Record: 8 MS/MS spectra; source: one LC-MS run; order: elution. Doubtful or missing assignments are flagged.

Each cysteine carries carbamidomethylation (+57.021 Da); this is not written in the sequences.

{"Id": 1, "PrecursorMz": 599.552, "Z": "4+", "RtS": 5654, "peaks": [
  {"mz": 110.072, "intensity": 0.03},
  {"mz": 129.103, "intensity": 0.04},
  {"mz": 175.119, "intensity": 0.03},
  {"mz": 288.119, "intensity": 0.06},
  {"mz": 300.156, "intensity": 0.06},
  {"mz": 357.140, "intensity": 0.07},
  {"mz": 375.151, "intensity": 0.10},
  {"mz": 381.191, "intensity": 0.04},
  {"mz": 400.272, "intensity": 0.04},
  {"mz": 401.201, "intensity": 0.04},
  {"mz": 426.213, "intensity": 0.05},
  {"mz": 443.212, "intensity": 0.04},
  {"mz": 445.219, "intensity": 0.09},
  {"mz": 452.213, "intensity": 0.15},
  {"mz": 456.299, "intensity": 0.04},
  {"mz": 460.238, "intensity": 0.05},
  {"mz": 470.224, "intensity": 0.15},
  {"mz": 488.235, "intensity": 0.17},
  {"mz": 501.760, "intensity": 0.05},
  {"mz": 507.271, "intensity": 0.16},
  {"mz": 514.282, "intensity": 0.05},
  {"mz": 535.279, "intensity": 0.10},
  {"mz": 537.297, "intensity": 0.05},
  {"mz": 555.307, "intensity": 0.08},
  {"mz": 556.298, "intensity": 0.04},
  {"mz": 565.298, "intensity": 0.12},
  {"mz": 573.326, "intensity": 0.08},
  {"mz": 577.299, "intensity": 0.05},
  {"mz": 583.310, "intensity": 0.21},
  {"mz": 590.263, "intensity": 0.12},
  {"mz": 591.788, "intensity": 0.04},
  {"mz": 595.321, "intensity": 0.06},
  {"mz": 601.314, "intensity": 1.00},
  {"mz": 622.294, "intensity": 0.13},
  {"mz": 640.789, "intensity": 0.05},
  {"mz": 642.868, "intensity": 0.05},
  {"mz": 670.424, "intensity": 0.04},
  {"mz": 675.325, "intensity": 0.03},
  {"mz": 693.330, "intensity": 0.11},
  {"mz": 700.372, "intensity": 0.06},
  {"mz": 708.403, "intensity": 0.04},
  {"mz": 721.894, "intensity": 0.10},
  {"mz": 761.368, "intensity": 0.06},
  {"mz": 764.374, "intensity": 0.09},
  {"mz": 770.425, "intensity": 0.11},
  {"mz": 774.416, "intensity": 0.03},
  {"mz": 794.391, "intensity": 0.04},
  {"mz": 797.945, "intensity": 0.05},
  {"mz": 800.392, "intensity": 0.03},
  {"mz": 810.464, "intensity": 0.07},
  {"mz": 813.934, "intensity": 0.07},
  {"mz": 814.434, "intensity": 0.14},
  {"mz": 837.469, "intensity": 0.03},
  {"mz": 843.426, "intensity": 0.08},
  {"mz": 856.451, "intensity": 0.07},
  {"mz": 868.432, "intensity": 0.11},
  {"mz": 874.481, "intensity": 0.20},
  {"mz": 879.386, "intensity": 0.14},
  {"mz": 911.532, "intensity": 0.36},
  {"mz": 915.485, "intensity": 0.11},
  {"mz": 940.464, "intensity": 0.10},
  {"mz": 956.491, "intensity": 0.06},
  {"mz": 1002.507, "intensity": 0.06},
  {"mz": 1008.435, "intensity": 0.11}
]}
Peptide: HLFHPEQLISGKEDAAN[Deamidated]NFAR [95%]
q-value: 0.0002; Order taken from the database: H1-H4, P5-E6, S10-K12, N18-A20
Peak annotations: y4+ = 507.271, y8+ = 879.386, y5+ = 622.294, y9+ = 1008.435, y6+ = 693.330, b4+ = 535.279, b7++ = 445.219, y7+ = 764.374, b15-NH3++ = 843.426, b8+ = 1002.507, b6+ = 761.368, y12++ = 640.789, b8++ = 501.760, b6++ = 381.191, immonium H = 110.072, y1+ = 175.119

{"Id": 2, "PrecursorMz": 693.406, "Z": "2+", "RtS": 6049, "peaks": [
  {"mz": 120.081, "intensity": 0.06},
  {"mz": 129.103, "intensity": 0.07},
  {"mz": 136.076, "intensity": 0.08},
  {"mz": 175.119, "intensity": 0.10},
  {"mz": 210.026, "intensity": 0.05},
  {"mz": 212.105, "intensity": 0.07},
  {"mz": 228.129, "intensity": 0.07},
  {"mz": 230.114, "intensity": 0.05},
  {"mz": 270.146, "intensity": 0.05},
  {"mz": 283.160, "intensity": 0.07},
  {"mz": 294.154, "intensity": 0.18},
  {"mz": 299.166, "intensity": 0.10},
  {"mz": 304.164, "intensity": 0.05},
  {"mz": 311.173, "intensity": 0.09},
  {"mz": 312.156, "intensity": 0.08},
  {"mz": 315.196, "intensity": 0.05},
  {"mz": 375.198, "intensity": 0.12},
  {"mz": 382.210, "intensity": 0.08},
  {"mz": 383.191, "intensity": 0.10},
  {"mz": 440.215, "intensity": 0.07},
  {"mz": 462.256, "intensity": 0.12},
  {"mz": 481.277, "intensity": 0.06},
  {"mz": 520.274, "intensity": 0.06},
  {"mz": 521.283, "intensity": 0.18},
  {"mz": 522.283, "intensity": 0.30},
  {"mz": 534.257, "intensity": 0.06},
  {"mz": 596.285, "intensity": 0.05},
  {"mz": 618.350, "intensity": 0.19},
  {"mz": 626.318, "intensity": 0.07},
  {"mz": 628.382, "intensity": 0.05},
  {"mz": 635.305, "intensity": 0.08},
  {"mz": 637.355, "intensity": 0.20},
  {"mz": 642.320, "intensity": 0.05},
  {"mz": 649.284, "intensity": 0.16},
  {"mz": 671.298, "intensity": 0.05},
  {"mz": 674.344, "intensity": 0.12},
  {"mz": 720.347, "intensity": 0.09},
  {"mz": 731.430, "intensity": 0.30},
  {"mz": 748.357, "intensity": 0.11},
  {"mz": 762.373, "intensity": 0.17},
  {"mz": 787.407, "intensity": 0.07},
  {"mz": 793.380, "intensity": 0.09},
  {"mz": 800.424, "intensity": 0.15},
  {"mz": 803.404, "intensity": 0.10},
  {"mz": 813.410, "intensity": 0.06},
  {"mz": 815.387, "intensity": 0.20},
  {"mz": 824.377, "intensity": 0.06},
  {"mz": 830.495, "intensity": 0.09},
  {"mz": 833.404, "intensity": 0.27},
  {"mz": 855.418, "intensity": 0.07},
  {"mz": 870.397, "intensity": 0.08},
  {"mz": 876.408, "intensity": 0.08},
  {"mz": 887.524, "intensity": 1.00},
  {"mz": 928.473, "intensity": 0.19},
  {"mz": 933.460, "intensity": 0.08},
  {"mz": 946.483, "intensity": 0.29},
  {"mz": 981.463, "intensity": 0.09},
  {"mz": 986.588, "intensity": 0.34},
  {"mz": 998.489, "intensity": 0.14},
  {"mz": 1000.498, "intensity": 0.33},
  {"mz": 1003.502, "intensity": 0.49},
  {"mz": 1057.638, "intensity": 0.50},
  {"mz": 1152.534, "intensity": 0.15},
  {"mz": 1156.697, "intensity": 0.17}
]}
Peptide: QTVAVGVIK[Formyl]SVEK [90%]
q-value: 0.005; Order taken from the database: Q1-T2, S10-K13
Peak annotations: y8+ = 887.524, y10+ = 1057.638, y9+ = 986.588, y6+ = 731.430, y5+ = 618.350, y11+ = 1156.697, y4+ = 462.256, b4-NH3+ = 383.191, y7+ = 830.495, b3-H2O+ = 311.173, b4-H2O+ = 382.210, b3-NH3+ = 312.156, b2-H2O+ = 212.105, y1-H2O+ = 129.103, b5-H2O+ = 481.277, b2+ = 230.114

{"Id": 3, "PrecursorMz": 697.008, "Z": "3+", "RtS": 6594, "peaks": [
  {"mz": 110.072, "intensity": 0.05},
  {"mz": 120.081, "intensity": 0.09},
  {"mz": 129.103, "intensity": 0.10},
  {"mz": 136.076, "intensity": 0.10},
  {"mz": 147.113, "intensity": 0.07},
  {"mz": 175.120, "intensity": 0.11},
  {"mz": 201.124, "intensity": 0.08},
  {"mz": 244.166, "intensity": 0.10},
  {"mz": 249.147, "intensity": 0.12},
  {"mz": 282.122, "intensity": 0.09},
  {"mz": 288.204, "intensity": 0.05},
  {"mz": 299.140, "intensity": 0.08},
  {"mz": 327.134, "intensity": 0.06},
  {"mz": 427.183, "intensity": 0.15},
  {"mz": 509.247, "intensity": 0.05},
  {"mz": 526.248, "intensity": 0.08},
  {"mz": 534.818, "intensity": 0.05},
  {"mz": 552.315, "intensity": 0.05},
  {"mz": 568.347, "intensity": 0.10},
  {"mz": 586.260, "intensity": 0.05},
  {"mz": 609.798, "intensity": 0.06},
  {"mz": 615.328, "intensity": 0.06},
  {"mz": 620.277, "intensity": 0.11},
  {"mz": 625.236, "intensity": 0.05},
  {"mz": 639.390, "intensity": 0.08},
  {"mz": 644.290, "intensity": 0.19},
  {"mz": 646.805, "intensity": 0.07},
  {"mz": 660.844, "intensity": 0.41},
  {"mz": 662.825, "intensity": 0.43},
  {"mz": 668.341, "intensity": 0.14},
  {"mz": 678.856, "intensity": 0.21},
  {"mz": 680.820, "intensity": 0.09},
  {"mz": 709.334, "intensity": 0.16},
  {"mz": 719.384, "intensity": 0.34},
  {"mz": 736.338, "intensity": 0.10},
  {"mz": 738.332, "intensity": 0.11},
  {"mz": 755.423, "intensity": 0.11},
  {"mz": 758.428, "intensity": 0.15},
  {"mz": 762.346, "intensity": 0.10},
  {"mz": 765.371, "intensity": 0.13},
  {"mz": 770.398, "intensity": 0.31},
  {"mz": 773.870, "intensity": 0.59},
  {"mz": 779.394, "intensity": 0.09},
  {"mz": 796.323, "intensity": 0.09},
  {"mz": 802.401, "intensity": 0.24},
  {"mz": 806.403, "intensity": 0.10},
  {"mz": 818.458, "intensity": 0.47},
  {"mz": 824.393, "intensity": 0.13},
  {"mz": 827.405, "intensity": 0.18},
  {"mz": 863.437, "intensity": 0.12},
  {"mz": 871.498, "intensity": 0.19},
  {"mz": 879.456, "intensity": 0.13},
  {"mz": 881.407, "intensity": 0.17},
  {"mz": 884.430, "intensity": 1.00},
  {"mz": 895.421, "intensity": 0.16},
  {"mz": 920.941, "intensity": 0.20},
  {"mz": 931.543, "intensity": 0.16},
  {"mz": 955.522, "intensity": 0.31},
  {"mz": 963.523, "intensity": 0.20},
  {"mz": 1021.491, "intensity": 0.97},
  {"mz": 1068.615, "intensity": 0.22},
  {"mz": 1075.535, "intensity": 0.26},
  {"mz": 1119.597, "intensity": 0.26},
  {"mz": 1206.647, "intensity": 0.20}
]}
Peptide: VDINTPDVDVHGPDW[Dioxidation]HLK [40%] or anything else [60%]
Peak annotations: y7+ = 884.430, y8+ = 1021.491, y13++ = 773.870, y6+ = 827.405, y15++ = 881.407, int. PDVD = 427.183, y14++ = 824.393, b7-NH3+ = 738.332, y1-H2O+ = 129.103, b5-NH3+ = 526.248, y1+ = 147.113, y4+ = 615.328, immonium H = 110.072

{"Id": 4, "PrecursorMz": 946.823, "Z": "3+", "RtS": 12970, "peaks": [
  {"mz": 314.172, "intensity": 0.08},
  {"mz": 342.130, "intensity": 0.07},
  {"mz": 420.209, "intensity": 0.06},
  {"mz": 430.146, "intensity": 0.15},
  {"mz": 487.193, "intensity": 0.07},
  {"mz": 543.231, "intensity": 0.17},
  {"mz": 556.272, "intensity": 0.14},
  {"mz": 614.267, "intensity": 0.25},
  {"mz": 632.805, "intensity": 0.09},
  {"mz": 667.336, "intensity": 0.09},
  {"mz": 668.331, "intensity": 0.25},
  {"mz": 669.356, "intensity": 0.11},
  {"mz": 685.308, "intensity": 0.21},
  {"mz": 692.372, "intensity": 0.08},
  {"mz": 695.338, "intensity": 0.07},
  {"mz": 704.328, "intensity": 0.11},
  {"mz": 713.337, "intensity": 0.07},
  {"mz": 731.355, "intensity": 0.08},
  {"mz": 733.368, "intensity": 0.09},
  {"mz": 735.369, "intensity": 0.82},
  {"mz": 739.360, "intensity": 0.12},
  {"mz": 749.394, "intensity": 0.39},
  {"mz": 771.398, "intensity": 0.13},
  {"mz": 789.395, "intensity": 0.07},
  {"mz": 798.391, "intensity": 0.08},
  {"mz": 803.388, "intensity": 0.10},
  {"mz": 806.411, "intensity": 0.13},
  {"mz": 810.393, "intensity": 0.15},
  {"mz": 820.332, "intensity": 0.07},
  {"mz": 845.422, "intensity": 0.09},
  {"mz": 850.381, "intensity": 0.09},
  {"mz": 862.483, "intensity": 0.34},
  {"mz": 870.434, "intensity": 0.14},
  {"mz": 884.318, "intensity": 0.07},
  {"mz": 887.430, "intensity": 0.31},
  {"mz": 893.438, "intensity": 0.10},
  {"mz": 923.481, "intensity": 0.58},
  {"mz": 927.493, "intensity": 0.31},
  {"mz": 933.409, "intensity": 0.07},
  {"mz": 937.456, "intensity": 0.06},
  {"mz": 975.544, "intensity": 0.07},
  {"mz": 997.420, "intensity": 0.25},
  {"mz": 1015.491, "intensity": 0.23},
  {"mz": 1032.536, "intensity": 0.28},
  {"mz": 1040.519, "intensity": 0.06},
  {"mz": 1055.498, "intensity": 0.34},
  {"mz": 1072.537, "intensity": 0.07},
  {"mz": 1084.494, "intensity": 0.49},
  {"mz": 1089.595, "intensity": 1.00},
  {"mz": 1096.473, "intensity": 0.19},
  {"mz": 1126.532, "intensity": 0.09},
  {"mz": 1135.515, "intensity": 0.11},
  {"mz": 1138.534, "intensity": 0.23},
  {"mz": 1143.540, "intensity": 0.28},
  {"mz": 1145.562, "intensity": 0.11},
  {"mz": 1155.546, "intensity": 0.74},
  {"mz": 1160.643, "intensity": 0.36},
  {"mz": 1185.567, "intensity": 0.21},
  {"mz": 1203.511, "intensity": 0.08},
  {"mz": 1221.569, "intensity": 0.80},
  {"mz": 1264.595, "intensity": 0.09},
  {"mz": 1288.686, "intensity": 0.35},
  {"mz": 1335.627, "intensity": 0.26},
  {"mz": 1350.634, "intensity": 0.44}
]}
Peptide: LHVNVSCLPDEAAAAGAAGGILGNQGFVK at M+2 [90%]
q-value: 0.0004; Order taken from the database: L1-C7, P9-E11, N24-K29
Peak annotations: y11+ = 1089.595, b8+ = 923.481, y7+ = 749.394, y12+ = 1160.643, y14+ = 1288.686, y8+ = 862.483, b12+ = 1335.627, b12++ = 668.331, b25-NH3++ = 1185.567, b7+ = 810.393, b14++ = 739.360, b16++ = 803.388, b11++ = 632.805, b11+ = 1264.595, y6+ = 692.372, y9+ = 975.544, b13-NH3++ = 695.338, int. PDE = 342.130

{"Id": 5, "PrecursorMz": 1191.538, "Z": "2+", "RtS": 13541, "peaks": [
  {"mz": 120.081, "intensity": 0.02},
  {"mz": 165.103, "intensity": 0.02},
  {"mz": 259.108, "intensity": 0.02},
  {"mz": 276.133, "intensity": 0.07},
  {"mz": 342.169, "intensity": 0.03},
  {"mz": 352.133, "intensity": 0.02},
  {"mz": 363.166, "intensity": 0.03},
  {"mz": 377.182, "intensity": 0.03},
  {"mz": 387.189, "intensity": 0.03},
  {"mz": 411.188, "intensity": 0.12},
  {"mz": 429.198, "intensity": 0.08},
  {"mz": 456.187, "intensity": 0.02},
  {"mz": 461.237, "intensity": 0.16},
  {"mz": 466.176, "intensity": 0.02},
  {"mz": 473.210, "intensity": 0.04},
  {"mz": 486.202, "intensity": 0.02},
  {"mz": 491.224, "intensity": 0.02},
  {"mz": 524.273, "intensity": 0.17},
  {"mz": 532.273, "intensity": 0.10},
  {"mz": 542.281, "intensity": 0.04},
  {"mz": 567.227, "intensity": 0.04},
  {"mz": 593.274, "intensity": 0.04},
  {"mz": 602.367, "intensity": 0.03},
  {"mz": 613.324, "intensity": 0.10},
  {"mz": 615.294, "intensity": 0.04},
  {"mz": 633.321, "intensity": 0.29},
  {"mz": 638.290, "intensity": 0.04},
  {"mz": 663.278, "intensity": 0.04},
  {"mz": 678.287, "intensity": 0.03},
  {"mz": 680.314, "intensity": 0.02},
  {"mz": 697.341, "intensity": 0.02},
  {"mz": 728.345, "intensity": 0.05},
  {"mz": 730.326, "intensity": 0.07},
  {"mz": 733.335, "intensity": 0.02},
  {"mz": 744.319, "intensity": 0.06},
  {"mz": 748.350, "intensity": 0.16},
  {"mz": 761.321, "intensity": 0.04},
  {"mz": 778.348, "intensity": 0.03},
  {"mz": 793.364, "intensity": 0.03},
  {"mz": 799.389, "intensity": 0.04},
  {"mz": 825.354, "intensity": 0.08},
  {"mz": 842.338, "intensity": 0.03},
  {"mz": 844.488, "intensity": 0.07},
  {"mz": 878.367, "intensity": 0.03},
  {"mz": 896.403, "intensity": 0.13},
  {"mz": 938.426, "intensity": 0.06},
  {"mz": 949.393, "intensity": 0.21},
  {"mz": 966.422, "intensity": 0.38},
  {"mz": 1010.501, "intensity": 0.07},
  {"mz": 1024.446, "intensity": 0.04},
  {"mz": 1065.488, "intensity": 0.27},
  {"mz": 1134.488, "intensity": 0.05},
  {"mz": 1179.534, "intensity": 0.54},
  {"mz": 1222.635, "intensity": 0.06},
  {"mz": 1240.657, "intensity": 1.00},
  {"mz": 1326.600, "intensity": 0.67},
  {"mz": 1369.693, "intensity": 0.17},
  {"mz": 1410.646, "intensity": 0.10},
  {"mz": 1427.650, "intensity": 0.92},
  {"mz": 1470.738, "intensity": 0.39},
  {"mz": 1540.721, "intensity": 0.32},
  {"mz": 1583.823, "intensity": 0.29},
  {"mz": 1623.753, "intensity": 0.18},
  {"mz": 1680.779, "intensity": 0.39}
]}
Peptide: FQTNFGM[Oxidation]ITFNVW[Dioxidation]DTAGQEK [90%]
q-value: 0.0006; Order taken from the database: F1-Q2, G6-M7, G17-K20
Peak annotations: y12+ = 1427.650, y11+ = 1326.600, y10+ = 1179.534, y15-CH4SO+ = 1680.779, y8+ = 966.422, y13+ = 1540.721, y6+ = 633.321, y9+ = 1065.488, y8-NH3+ = 949.393, y7+ = 748.350, y4+ = 461.237, y5+ = 532.273, b2+ = 276.133, y7-H2O+ = 730.326, b4-H2O+ = 473.210, b5+ = 638.290, b3+ = 377.182, b7+ = 842.338, y3-NH3+ = 387.189, b7-CH4SO+ = 778.348, int. TNF = 363.166, b6-NH3+ = 678.287, immonium F = 120.081, b4+ = 491.224, int. NFGM[Oxidation] = 466.176, int. FGM[Oxidation] = 352.133, b2-NH3+ = 259.108

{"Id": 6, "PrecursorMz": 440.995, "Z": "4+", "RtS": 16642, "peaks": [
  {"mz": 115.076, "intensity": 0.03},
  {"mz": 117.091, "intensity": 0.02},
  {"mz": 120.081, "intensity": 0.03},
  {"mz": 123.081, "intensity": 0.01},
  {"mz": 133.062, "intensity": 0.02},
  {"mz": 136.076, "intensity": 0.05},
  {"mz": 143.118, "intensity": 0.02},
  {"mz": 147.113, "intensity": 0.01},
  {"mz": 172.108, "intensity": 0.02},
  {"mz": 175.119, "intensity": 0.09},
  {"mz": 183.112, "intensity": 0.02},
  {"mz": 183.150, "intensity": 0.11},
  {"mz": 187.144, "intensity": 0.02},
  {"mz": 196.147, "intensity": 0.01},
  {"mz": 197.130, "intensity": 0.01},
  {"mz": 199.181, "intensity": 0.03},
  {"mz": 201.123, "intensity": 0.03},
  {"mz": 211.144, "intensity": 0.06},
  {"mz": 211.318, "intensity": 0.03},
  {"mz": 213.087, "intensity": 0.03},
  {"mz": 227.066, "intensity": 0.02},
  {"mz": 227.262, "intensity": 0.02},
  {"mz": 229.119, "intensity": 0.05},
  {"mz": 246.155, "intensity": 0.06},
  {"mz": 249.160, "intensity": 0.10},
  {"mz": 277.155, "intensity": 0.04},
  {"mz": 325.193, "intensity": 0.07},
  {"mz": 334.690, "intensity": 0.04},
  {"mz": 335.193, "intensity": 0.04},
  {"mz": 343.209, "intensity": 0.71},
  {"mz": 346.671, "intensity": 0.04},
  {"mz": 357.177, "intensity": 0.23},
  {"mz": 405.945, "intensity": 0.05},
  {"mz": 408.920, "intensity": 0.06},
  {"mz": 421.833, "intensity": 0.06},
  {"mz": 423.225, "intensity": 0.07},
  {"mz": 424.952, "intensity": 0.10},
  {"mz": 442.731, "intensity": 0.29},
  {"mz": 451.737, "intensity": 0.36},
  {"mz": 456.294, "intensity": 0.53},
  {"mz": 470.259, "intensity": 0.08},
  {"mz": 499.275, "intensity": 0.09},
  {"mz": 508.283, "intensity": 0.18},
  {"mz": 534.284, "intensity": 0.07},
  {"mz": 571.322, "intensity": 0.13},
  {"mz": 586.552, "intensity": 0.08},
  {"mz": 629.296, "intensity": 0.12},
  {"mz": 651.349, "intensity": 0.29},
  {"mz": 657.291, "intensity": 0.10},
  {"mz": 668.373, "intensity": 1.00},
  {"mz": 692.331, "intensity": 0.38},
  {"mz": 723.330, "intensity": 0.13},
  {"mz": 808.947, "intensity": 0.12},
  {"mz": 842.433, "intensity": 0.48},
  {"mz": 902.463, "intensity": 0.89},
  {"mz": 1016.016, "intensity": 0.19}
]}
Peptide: LDQLIYIPLPDLPAR + an aluminium ion in place of three protons (+23.958 Da) (site open) [90%]
Peak annotations: y8+ = 902.463, y3+ = 343.209, y4+ = 456.294, y6+ = 692.331, y8++ = 451.737, y8-H2O++ = 442.731, b3+ = 357.177, y9++ = 508.283, int. IP-CO = 183.150, int. IY-CO = 249.160, y9-H2O++ = 499.275, y1+ = 175.119, b4+ = 470.259, y2+ = 246.155, int. IP = 211.144, immonium Y = 136.076, b2+ = 229.119, int. IY = 277.155, y6++ = 346.671, a2+ = 201.123, y3++ = 172.108

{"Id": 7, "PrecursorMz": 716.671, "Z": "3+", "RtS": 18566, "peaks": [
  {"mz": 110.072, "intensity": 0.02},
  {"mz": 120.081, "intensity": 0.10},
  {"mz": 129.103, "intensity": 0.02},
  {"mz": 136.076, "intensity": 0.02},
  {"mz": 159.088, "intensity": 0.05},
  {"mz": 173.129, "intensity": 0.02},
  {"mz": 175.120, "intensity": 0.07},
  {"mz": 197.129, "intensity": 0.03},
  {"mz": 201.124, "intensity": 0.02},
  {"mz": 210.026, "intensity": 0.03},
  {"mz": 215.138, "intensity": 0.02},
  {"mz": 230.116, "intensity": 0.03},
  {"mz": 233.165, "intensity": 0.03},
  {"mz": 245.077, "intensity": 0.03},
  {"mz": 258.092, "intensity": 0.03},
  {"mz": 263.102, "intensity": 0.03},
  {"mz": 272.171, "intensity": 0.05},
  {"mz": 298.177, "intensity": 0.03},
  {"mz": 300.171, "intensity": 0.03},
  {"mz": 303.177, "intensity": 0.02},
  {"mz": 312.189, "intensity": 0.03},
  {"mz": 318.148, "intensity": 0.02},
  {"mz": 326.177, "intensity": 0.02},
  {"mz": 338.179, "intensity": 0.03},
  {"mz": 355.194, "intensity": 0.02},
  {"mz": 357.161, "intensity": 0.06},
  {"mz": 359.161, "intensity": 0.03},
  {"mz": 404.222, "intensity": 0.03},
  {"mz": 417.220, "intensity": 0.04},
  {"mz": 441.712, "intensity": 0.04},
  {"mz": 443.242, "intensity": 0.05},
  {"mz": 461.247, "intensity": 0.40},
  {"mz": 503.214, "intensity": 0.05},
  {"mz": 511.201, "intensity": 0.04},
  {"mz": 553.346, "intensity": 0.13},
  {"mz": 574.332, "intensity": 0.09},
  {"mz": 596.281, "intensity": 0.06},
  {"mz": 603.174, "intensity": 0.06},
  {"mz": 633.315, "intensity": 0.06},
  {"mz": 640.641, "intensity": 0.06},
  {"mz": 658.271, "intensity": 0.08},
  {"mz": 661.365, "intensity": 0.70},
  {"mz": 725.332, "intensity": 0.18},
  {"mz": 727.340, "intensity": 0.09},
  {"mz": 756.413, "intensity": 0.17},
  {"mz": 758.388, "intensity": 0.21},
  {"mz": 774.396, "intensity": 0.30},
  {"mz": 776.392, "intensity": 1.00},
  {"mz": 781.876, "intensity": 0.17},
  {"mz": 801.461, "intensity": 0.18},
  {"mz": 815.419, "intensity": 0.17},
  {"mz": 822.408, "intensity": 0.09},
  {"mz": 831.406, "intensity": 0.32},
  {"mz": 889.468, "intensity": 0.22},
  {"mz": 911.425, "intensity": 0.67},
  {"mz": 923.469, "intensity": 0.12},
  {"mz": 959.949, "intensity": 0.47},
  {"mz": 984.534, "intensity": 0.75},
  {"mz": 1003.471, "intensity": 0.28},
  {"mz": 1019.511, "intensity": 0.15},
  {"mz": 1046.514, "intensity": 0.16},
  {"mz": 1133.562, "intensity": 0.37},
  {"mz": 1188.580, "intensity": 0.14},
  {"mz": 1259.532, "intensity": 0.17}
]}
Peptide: AASPCVLFFDELDSIGTQR plus a sodium ion in place of a proton (+21.982 Da), site not determined [90%]
Peak annotations: y7+ = 776.392, y6+ = 661.365, y15++ = 911.425, y16++ = 959.949, y4+ = 461.247, y14++ = 831.406, y17++ = 1003.471, y8+ = 889.468, y7-H2O+ = 758.388, y12++ = 725.332, b11+ = 1259.532, y13++ = 781.876, immonium F = 120.081, y14-H2O++ = 822.408, y5+ = 574.332, y1+ = 175.120, int. PCV = 357.161, y4-H2O+ = 443.242, y3+ = 404.222, int. PC = 258.092, b3+ = 230.116, y2+ = 303.177, int. SI = 201.124, int. SI-CO = 173.129

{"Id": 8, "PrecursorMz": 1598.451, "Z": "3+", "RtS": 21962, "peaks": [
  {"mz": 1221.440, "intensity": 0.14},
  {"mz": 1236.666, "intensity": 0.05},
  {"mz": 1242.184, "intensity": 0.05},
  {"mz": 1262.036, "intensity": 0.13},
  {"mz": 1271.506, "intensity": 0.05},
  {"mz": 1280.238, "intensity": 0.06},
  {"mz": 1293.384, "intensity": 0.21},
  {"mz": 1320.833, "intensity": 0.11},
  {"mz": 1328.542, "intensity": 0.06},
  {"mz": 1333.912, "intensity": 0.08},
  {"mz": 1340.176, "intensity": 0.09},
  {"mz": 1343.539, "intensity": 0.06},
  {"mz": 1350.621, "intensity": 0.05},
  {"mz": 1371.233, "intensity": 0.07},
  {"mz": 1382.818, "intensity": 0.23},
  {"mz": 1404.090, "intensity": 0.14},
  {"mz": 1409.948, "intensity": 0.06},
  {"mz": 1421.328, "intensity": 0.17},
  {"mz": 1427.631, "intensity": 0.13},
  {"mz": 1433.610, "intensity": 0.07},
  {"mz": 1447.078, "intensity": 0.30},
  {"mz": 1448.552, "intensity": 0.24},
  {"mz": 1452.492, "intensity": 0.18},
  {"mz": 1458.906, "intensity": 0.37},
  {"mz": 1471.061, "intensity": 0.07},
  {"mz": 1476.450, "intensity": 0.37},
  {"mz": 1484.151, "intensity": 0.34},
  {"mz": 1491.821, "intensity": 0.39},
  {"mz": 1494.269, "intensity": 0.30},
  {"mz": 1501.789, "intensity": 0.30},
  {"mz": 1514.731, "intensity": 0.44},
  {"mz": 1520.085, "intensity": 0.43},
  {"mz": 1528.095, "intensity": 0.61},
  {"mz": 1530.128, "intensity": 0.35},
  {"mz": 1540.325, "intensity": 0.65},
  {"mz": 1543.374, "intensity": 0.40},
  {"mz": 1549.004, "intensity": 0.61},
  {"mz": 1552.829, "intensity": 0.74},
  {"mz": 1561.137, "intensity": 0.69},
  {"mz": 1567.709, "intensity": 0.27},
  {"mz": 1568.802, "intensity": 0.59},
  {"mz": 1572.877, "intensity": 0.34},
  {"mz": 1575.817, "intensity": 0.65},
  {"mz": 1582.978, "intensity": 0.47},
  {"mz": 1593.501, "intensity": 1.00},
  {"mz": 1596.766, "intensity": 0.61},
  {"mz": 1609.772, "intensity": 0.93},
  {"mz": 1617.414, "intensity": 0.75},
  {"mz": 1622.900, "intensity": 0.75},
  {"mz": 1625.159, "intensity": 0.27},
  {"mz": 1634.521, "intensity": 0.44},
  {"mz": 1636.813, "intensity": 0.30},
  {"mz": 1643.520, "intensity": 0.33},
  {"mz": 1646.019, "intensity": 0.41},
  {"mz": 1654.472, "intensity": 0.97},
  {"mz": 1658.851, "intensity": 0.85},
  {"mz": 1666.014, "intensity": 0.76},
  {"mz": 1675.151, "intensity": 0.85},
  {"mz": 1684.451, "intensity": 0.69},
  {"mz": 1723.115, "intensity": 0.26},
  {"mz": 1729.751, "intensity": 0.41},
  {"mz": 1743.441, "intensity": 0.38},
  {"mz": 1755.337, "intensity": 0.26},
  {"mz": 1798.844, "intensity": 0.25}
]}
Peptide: FN[Deamidated]HLTDYLVMFGPDICGDSNVVHFILKVYNPVTKEWTEHR at M+1 [20%] or FNHLTDYLVMFGPDICGDSN[Deamidated]VVHFILKVYNPVTKEWTEHR at M+1 [15%] or FNHLTDYLVMFGPDICGDSNVVHFILKVYNPVTKEWTEHR at M+2 [10%] or FNHLTDYLVMFGPDICGDSNVVHFILKVYN[Deamidated]PVTKEWTEHR at M+1 [5%] or anything else [50%]
Peak annotations, taking the likeliest candidate: y13+ = 1658.851, y25++ = 1514.731

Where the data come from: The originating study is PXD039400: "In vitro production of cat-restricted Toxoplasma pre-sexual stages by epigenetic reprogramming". The study covers Homo sapiens and Toxoplasma gondii RH. Sample details: strain: RH AP2XII-1 mAID / AP2XI-2 mAID; material: infected human foreskin fibroblast cells; genotype: AP2XII-1 and AP2XI-2 conditional double knockdown (auxin-inducible degron); treatment: indole-3-acetic acid (AP2 depletion); time: 48 h; medium: DMEM with 10% fetal bovine serum. Protein cleavage by trypsin. MS/MS acquired on Q Exactive HF.